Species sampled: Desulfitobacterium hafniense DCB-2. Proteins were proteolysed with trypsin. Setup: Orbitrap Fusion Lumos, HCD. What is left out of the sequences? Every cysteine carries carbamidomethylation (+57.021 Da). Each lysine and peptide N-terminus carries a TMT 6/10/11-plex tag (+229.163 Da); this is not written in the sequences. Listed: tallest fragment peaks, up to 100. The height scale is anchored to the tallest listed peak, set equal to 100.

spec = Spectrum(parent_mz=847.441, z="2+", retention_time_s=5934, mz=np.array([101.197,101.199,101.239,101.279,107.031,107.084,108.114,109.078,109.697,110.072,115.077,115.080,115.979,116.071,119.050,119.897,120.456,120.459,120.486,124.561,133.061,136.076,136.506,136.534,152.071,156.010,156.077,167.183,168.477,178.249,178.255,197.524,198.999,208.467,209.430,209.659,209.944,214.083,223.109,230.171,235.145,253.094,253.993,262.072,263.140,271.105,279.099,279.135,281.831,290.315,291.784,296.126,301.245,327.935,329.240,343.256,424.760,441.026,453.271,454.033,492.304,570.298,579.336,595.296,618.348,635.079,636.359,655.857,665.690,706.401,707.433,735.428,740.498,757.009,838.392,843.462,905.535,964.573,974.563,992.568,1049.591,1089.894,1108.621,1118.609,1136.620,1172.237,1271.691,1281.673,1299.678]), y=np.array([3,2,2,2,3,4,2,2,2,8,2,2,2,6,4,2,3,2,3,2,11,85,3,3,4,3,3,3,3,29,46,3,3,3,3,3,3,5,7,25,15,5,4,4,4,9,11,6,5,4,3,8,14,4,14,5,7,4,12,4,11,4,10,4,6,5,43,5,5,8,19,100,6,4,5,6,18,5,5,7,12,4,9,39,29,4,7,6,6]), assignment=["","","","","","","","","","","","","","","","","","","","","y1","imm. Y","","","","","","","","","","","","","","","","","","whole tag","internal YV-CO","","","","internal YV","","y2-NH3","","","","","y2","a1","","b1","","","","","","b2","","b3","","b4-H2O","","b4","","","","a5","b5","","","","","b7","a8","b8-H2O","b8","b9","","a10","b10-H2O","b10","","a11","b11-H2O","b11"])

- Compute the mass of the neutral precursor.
  Evaluating 2 × (m/z − 1.00728) gives 1692.867 Da.

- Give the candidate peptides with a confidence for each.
  VYSGVLGSGSYVYN
Assignment confidence: near certain
Also possible: none

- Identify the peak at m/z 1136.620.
  m/z 1136.620 = b10; the first 10 residues (VYSGVLGSGS), charge 1+.

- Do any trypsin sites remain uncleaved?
  No.

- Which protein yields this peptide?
  Elongation factor G (fusA, B8G1W3), residues 329 to 342.